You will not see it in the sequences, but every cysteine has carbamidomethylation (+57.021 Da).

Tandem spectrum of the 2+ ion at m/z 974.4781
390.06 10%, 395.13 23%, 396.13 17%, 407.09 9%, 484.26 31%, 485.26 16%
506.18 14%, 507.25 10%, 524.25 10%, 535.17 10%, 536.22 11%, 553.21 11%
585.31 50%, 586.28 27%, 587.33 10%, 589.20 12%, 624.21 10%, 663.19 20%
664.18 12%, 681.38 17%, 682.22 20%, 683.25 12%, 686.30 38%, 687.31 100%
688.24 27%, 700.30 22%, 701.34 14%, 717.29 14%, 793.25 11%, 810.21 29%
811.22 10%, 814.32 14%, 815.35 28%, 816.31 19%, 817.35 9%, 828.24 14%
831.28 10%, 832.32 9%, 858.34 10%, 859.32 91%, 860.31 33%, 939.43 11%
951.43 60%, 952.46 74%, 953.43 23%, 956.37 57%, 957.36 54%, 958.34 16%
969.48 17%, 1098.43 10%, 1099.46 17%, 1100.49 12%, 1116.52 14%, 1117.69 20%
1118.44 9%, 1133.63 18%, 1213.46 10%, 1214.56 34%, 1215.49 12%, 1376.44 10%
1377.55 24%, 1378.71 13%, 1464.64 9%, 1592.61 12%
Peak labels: y4 = 484.26, b5-H2O = 536.22, y5 = 585.31, y6 or b6-NH3 = 700.30, b6 = 717.29, b7-H2O = 814.32, y7 = 815.35, y7 isotope = 816.31, b7 = 832.32, a8 or y9-H2O = 951.43, y9-NH3 = 952.46, y9-NH3 isotope = 953.43, y9 = 969.48, y10-NH3 = 1099.46, y10-NH3 isotope = 1100.49, y10 = 1116.52, y11-NH3 = 1214.56, y11-NH3 isotope = 1215.49, y12-NH3 = 1377.55, y12-NH3 isotope = 1378.71, b13 = 1464.64, y14 = 1592.61
Ranked matches:
1. ELLSQ[Ammonia-loss]YDFPGDDTPIVR, 0.60
Precursor neutral mass: 1946.942 Da

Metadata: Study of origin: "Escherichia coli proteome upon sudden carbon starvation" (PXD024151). The sample derives from Escherichia coli. Proteins were subjected to digestion with trypsin. Spectra were acquired by CID fragmentation; the instrument was LTQ Orbitrap Elite. Fragments were measured at unit resolution, so match them within 0.5 m/z.